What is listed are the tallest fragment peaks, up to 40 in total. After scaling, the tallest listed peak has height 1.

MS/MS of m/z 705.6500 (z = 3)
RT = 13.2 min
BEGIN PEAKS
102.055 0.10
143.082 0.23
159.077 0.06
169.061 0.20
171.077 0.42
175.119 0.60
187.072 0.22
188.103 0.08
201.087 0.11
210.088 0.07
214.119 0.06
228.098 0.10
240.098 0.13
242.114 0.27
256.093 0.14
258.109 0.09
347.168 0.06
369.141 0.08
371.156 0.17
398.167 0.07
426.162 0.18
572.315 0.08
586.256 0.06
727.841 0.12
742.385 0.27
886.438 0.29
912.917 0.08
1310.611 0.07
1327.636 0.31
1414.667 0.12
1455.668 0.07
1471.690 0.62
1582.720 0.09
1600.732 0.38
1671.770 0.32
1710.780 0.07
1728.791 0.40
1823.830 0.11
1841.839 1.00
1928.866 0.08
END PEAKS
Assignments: 175.119 -> y1 | 347.168 -> y3 | 572.315 -> y5 | 742.385 -> y7 | 886.438 -> y9 | 1327.636 -> y13 | 1414.667 -> y14 | 1471.690 -> y15 | 1600.732 -> y16 | 1671.770 -> y17 | 1728.791 -> y18 | 1841.839 -> y19 | 1928.866 -> y20 | 187.072 -> b2 | 1310.611 -> y13-NH3 | 727.841 -> y15-NH3++ | 1582.720 -> y16-H2O | 1710.780 -> y18-H2O | 1823.830 -> y19-H2O | 912.917 -> y19-NH3++ | 169.061 -> b2-H2O | 256.093 -> b3-H2O | 369.141 -> b4-H2O | 426.162 -> b5-H2O | 102.055 -> a1 | 159.077 -> a2 | 143.082 -> int P(+15.99)G-CO | 171.077 -> int P(+15.99)G | 201.087 -> int SP(+15.99) | 240.098 -> int GSP(+15.99)-H2O | 242.114 -> int P(+15.99)GA | 258.109 -> int GSP(+15.99) | 371.156 -> int P(+15.99)GAE | 586.256 -> int P(+15.99)GRDGS
Proposed peptides:
1. EGSP(+15.99)GAEGSP(+15.99)GRDGSP(+15.99)GPKGDR	75%
Measured neutral mass: 2113.928 Da

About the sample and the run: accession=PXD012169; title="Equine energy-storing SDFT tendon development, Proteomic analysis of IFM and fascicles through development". This sample is of Equus caballus origin. Conditions of this sample: material: superficial digital flexor tendon fascicles; time: 1-2 years. The peptides result from digestion with trypsin. The spectra were recorded on Q Exactive.